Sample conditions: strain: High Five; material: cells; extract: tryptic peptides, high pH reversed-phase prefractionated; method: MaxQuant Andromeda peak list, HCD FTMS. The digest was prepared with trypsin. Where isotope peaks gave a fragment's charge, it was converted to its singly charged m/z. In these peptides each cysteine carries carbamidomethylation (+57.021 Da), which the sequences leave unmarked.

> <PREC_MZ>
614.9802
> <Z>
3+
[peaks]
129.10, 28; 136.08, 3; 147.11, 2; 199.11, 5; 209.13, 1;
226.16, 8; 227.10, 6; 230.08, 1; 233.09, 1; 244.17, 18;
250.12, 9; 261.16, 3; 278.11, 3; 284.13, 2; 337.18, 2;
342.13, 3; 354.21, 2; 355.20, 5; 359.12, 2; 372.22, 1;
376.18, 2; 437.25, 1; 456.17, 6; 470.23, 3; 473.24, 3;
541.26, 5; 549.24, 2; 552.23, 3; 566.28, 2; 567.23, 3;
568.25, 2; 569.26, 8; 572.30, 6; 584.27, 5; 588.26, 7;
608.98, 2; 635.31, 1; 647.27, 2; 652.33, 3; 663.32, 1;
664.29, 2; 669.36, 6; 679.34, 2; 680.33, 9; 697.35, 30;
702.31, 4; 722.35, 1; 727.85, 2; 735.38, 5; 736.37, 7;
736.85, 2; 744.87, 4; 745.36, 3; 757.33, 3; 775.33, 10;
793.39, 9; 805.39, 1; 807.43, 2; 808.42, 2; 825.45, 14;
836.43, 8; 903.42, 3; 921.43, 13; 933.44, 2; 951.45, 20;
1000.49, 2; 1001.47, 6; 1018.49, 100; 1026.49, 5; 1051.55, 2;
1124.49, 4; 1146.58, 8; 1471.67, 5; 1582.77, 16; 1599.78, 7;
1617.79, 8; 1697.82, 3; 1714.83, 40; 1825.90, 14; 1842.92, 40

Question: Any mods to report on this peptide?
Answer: No, none to report.

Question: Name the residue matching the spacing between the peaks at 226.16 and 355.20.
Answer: That is a gap of 129.04, so it matches glutamate (E) (residue mass 129.04).

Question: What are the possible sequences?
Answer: KPEDNLKPEGSFEQPK
Probability correct: 0.99

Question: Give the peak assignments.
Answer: 129.10: y1-H2O, 147.11: y1, 209.13: b2-NH3, 226.16: b2, 227.10: b4-NH3²⁺, 230.08: int(DN), 244.17: y2, 284.13: b5-NH3²⁺, 337.18: b3-H2O, 342.13: int(PED), 354.21: y3-H2O, 355.20: b3, 359.12: int(EDN), 372.22: y3, 456.17: int(PEDN), 470.23: b4, 569.26: int(PEDNL), 584.27: b5, 608.98: precursor-H2O³⁺, 647.27: int(PEGSFE), 663.32: b12-NH3²⁺, 669.36: a6, 679.34: b6-H2O, 680.33: b6-NH3, 697.35: b6, 744.87: y13²⁺, 807.43: b7-H2O, 808.42: b7-NH3, 825.45: b7, 903.42: y8-H2O, 921.43: y8, 1018.49: y9, 1146.58: y10, 1599.78: b14, 1617.79: y14, 1697.82: y15-NH3, 1714.83: y15, 1842.92: precursor